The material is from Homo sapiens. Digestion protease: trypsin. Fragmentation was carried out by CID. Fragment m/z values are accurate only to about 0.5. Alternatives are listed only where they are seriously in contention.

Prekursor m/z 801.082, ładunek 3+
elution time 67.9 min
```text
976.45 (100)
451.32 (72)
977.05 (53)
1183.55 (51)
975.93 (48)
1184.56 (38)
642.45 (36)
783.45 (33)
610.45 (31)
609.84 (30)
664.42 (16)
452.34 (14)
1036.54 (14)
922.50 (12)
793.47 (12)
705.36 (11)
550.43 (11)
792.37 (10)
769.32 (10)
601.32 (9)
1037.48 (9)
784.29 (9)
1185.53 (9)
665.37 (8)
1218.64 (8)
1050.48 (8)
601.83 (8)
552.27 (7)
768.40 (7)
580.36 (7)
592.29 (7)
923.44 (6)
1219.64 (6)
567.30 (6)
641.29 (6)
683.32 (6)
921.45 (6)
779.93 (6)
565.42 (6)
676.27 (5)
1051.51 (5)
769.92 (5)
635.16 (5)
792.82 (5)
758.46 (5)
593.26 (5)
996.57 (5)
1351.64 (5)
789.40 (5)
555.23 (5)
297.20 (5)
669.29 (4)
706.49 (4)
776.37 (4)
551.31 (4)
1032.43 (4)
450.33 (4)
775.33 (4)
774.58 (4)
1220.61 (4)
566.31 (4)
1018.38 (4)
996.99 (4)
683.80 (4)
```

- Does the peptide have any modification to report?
  Yep: a TMTpro tag on the N-terminus and a TMTpro tag on K16.

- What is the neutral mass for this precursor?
  Result 2400.224 Da; calc: (m/z − 1.00728) × 3.

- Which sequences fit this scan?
  (tmtpro)-ATEVSEDFPAQEENVK(tmtpro) 0.99

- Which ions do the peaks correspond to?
  451.32: y1, 452.34: y1 isotope, 550.43: y2, 551.31: y2 isotope, 592.29: b8^2+, 601.32: y8-NH3^2+ or y8-H2O^2+, 609.84: y8^2+, 664.42: y3, 665.37: y3 isotope, 676.27: b10^2+, 683.32: y9^2+, 705.36: b4, 706.49: b4 isotope, 792.37: b5, 793.47: y4, 921.45: b6, 922.50: y5, 923.44: y5 isotope, 976.45: b15^2+, 1036.54: b7, 1037.48: b7 isotope, 1050.48: y6, 1051.51: y6 isotope, 1183.55: b8, 1184.56: b8 isotope, 1218.64: y8, 1219.64: y8 isotope, 1351.64: b10

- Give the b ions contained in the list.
  b4, b5, b6, b7, b8, b10 and b15.

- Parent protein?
  Protein C-mannosyl-transferase DPY19L3 (DPY19L3, Q6ZPD9), residues 12 to 27.

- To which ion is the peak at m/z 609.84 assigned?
  The ion y8^2+ accounts for m/z 609.84: the last 8 residues (PAQEENVK), charge 2+.